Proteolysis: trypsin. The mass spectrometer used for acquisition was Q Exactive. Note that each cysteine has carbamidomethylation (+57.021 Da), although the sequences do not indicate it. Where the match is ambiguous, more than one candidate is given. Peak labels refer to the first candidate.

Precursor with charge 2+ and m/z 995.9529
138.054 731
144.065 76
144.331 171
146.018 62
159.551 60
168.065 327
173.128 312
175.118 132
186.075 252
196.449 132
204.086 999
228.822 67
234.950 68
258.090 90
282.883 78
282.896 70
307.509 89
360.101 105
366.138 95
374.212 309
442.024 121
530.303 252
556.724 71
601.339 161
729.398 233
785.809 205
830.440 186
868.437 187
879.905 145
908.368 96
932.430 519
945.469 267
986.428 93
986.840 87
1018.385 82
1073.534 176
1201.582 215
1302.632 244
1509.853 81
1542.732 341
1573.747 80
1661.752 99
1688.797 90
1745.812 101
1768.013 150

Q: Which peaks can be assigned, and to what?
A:
175.118 y1
374.212 y3
530.303 y5
601.339 y6
729.398 y8
830.440 y9
945.469 y10
1073.534 y11
1201.582 y12
1302.632 y13
173.128 a2
360.101 internal EDD

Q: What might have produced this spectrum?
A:
- TVEDDETQQDTGAAGVAQR: confident

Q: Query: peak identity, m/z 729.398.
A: The annotation at m/z 729.398 is y8, which stands for the last 8 residues (GAAGVAQR), charge 1+.